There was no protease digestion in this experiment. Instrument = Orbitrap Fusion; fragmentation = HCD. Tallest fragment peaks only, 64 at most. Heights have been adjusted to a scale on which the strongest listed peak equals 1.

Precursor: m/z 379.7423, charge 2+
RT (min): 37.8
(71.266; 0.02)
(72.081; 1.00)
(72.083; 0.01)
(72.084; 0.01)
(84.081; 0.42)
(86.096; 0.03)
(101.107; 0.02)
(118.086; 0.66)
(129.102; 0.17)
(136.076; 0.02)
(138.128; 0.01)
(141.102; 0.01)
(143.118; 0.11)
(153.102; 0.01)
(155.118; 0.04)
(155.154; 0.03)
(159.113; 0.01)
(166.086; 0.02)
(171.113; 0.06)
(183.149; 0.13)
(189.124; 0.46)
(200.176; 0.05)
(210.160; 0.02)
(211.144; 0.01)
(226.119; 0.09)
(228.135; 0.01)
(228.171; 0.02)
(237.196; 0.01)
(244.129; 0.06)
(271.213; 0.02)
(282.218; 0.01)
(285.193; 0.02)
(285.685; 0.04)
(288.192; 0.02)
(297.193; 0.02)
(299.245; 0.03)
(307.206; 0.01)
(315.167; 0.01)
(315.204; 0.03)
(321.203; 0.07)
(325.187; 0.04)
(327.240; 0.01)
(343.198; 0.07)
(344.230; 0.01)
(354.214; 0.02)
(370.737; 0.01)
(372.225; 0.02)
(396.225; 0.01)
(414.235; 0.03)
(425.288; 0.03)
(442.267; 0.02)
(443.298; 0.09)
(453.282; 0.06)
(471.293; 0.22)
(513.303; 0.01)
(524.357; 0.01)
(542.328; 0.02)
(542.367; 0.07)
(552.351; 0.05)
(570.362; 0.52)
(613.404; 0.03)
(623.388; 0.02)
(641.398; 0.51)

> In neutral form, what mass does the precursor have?
M = (m/z − 1.00728) × 2 = 757.470 Da.

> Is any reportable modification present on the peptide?
Modifications to report: none.

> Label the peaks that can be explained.
ion	m/z
y1	118.086
y2	189.124
y3	288.192
b2	228.171
b3	285.193
b4	372.225
b5	471.293
b6	570.362
b6++	285.685
b7	641.398
b7++	321.203
y2-H2O	171.113
y6-H2O	513.303
b2-H2O	210.160
b2-NH3	211.144
b4-H2O	354.214
b5-H2O	453.282
b6-H2O	552.351
b7-H2O	623.388
a1	101.107
a2	200.176
a4	344.230
a5	443.298
a6	542.367
a7	613.404
p-H2O++	370.737
internal-VGS-H2O	226.119
internal-VGS	244.129
internal-VGSV	343.198
imm. V	72.081
imm. K-NH3	84.081

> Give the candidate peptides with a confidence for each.
KVGSVVAV (confidence 99%)

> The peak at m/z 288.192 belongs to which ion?
The peak at m/z 288.192 comes from y3, that is, the last 3 residues (VAV), charge 1+.

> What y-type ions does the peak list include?
y1, y2 and y3.

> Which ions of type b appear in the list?
b2, b3, b4, b5, b6 and b7.